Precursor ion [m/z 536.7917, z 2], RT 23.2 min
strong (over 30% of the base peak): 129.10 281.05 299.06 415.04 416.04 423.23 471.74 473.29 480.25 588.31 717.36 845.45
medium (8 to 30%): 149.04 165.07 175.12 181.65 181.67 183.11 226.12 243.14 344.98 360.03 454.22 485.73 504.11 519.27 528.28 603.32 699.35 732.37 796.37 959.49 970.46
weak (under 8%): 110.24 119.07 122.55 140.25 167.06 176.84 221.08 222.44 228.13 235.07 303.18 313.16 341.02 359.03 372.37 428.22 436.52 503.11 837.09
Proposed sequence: INKEDGIQR, near certain
Modified residues: none | Theoretical neutral mass: 1071.5673 Da | Bonds covered: 7 of 8 | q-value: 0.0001 | Neutral mass: 1071.569 Da
Matched peaks: 175.12 = y1, 228.13 = b2, 243.14 = internal NK, 303.18 = y2, 423.23 = y7++, 471.74 = y8-NH3++, 473.29 = y4, 480.25 = y8++, 528.28 = parent-NH3++, 588.31 = y5, 699.35 = y6-H2O, 717.36 = y6, 845.45 = y7, 959.49 = y8

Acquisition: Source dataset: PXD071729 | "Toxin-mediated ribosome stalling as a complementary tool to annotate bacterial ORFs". Species sampled: Mycobacterium tuberculosis H37Rv. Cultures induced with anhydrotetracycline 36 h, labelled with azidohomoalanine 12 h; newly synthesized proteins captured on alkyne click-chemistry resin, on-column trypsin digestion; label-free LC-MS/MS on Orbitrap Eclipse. Enzyme used for proteolysis: trypsin. Acquired on Orbitrap Eclipse.